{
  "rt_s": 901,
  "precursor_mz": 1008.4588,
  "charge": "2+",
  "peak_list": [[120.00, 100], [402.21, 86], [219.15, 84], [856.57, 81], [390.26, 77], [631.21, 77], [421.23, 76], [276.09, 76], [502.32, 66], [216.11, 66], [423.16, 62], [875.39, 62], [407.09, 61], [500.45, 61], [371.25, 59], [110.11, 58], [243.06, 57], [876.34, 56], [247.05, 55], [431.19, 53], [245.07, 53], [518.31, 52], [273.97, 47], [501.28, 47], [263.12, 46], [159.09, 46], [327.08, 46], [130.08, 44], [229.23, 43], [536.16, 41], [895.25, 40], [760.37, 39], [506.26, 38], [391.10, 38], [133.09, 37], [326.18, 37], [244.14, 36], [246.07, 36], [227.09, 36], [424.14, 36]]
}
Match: VFDC[Carbamidomethyl]MELVM[Oxidation]DELQGSVK, probability 0.70; alternatively VFDC[Carbamidomethyl]M[Oxidation]ELVMDELQGSVK, probability 0.25
Too few site-determining ions to place the modification firmly.
Peaks accounted for, taking the likeliest candidate: 120.00: imm. F, 219.15: a2, 390.26: y4, 631.21: y6, 875.39: y8, 247.05: b2, 518.31: y5, 895.25: b7, 760.37: y7

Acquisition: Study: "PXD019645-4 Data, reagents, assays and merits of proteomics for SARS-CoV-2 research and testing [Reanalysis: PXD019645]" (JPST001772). Proteins were digested with trypsin. Instrument for these spectra: Orbitrap Fusion Lumos. MS2 resolution: low (0.5 m/z tolerance).